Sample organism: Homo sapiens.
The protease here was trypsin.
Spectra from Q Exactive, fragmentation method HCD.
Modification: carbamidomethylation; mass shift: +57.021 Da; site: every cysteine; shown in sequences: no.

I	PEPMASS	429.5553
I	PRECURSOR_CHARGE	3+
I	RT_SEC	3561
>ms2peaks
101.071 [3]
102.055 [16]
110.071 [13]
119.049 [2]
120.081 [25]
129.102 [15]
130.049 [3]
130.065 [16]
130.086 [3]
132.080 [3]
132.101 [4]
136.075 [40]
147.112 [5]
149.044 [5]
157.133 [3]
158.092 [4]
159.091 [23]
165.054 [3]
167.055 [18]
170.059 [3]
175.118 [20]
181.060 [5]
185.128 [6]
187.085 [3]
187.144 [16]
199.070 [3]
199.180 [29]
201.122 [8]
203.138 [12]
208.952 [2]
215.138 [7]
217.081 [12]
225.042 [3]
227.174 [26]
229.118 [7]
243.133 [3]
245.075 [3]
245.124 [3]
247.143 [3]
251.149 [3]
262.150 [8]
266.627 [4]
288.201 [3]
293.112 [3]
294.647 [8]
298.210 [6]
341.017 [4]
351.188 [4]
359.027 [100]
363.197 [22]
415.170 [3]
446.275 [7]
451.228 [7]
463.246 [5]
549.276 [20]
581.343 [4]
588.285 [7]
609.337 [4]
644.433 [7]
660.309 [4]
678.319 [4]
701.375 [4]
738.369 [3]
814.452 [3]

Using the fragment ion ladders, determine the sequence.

The neutral mass of the precursor (m/z 429.5553, 3+) is 1285.644 Da.

Start at 19.018 (water plus a proton) and follow the y series from the C-terminus:
y1 175.118: +156.100 = R
y2 262.150: +87.032 = S
y3 363.197: +101.047 = T
y4 549.276: +186.079 = W
y5 678.319: +129.043 = E
Last y ion to MH+: 608.33 = a gap, not read here

The b-ion series, read from the N-terminus, with a start of 1.007 (one proton):
b 446.275: +445.268 = a gap, not read here
b 609.337: +163.062 = Y

Combined: <gap 445.268>YEWTSR. These steps give only the mass of each gap.

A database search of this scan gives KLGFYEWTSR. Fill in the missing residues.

KLGF accounts for the 445.268 gap (calc. 445.269).
Its calculated mass is 1285.646 Da, and the precursor gives 1285.644.

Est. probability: 99%
Assignments: 102.055 [immonium E] | 120.081 [immonium F] | 136.075 [immonium Y] | 158.092 [y1-17] | 159.091 [immonium W] | 175.118 [y1] | 245.124 [y2-17] | 262.150 [y2] | 266.627 [y4-17(2+)] | 363.197 [y3] | 446.275 [b4] | 549.276 [y4] | 581.343 [a5] | 609.337 [b5] | 660.309 [y5-18] | 678.319 [y5]